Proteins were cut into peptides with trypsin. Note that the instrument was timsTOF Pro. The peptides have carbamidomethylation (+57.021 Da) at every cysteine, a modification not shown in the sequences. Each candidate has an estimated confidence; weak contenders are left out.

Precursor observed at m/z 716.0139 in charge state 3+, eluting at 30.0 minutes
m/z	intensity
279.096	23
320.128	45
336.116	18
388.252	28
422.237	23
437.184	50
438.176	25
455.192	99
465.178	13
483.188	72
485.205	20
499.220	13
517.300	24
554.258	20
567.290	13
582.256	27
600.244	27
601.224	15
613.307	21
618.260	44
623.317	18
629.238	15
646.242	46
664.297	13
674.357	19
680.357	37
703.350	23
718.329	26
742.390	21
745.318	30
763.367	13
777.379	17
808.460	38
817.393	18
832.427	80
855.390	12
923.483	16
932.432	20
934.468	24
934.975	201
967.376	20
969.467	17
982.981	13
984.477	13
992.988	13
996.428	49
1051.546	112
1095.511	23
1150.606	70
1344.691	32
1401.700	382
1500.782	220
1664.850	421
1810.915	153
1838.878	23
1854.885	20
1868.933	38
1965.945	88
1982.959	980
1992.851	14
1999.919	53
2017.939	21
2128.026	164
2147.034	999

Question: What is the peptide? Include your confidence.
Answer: YN(deam)GFYVGGHVGADKYELQK
Reliability: high, 98%
Not ruled out: n/a

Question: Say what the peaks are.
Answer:
| m/z | ion |
|---|---|
| 279.10 | b2 |
| 336.12 | b3 |
| 388.25 | y3 |
| 455.19 | a4 |
| 465.18 | b4-H2O |
| 483.19 | b4 |
| 517.30 | y4 |
| 567.29 | y10-NH3 2+ |
| 618.26 | a5 |
| 623.32 | y17 3+ |
| 646.24 | b5 |
| 680.36 | y5 |
| 742.39 | y14-NH3 2+ |
| 745.32 | b6 |
| 808.46 | y6 |
| 832.43 | y15 2+ |
| 923.48 | y7 |
| 934.47 | y17 2+ |
| 982.98 | y18-H2O 2+ |
| 996.43 | b9 |
| 1051.55 | y9 |
| 1095.51 | b10 |
| 1150.61 | y10 |
| 1344.69 | y12 |
| 1401.70 | y13 |
| 1500.78 | y14 |
| 1810.92 | y16 |
| 1965.95 | y18-NH3 |
| 1982.96 | y18 |
| 1999.92 | b18 |